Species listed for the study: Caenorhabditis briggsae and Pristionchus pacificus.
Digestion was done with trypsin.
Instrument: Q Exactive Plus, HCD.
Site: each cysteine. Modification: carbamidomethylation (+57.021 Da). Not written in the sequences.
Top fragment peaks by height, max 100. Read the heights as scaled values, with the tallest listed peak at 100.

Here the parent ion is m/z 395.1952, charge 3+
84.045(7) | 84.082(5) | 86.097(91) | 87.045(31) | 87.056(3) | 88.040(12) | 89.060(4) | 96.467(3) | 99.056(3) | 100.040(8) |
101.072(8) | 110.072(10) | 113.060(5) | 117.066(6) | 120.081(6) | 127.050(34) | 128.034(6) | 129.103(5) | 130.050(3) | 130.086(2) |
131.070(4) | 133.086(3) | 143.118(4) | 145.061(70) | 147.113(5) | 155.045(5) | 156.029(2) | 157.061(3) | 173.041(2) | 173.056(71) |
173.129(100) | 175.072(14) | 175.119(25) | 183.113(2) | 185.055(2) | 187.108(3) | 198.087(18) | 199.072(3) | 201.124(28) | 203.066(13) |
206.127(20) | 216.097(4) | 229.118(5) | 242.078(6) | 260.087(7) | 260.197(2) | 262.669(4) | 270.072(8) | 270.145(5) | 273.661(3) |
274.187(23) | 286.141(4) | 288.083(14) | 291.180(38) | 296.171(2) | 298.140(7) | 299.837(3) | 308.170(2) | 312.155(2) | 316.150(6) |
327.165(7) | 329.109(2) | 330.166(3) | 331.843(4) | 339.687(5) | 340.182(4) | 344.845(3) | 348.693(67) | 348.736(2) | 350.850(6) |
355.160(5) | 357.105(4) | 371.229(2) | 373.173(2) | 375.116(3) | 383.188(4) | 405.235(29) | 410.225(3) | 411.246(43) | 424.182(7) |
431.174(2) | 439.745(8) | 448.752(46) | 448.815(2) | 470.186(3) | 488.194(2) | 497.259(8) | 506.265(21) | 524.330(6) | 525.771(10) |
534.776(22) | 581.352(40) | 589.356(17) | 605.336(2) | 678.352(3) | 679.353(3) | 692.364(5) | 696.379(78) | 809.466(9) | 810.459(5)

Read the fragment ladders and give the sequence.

The neutral mass calculated from the precursor m/z 395.1952 and charge 3+ is 1182.564 Da.

From a start of water plus a proton (19.018), the y ions read from the C-terminal end:
y1 175.119: +156.101 = R
y2 274.187: +99.068 = V
y3 411.246: +137.059 = H
y4 524.330: +113.084 = L/I
y5 581.352: +57.022 = G
y6 696.379: +115.027 = D
y7 809.466: +113.087 = L/I
Whole peptide (MH+) minus the last y ion: 374.11 = residues not identified by this step

The b ions, taken from the N-terminus, build up from a proton (1.007):
b2 173.056: +172.049 = possibly D + G
b3 288.083: +115.027 = D
b4 375.116: +87.033 = S
b5 488.194: +113.078 = L/I

So far the sequence reads [172.049]DSLDGLHVR, with masses in place of the unread parts. I and L are not distinguished.

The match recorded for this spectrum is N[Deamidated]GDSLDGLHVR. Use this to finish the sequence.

172.049: N[Deamidated]G, 172.048 by calculation
Total: 1182.563 Da calculated, 1182.564 Da from the precursor.

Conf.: very strong
Explained peaks: 173.129: internal-SL-CO, 86.097: imm(L/I), 696.379: y6, 173.056: b2, 145.061: a2, 348.693: y6++, 448.752: y8++, 411.246: y3, 581.352: y5, 291.180: y5++, 405.235: y7++, 201.124: internal-SL, 175.119: y1, 274.187: y2, 534.776: y10++, 506.265: y9++, 206.127: y3++, 175.072: internal-DS-CO, 288.083: b3, 203.066: internal-DS, 88.040: a1, 525.771: y10-H2O++, 110.072: imm(H), 809.466: y7, 497.259: y9-H2O++, 439.745: y8-H2O++, 270.072: b3-H2O, 260.087: a3, 298.140: internal-DSL-H2O, 316.150: internal-DSL, 524.330: y4, 339.687: y6-H2O++, 229.118: internal-LD, 155.045: b2-H2O, 262.669: y4++, 286.141: internal-LDG, 357.105: b4-H2O, 340.182: y6-NH3++, 375.116: b4, 470.186: b5-H2O, 679.353: y6-NH3, 183.113: internal-SL-H2O, 488.194: b5, 431.174: internal-DSLD, 373.173: internal-GDSL, 185.055: internal-DS-H2O, 156.029: b2-NH3, 308.170: internal-GLH